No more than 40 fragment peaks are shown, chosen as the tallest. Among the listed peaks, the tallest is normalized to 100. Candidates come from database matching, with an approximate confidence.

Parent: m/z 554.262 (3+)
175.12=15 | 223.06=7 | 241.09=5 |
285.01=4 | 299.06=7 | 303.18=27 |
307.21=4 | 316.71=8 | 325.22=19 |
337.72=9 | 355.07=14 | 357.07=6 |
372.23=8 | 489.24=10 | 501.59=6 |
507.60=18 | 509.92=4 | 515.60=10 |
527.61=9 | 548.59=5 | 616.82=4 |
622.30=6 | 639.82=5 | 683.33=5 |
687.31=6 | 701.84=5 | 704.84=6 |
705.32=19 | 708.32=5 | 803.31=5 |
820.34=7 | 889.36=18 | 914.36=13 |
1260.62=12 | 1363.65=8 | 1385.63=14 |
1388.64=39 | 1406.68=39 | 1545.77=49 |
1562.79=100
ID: [+304.2071]-GRRS[+79.9663]DSEGEQR
Match probability: 0.99
Modified residues: a TMTpro tag on the N-terminus and phosphorylation on S4; Chemical formula: C55[13C]7H107N22[15N]2O27P; Bonds covered: 6 of 10; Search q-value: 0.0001; Protein match: Splicing factor Cactin (Cactin, Q9CS00); Residues: 77-87; Taxon: Mus musculus; Neutral mass: 1659.764 Da
Interpreted peaks: 175.12 -> y1 | 303.18 -> y2 | 489.24 -> y4 | 705.32 -> y6 | 820.34 -> y7 | 337.72 -> b3++ | 687.31 -> y6-H2O | 803.31 -> y7-NH3 | 889.36 -> y8-H3PO4 | 372.23 -> b4-H3PO4++ | 1260.62 -> b9-H3PO4 | 548.59 -> precursor-NH3+++

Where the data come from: Source species: Mus musculus. Conditions of this sample: material: chondrocytes; extract: phosphopeptide enriched (Fe-NTA); fraction: 05. Digestion enzyme: trypsin. Instrument | Orbitrap Fusion Lumos.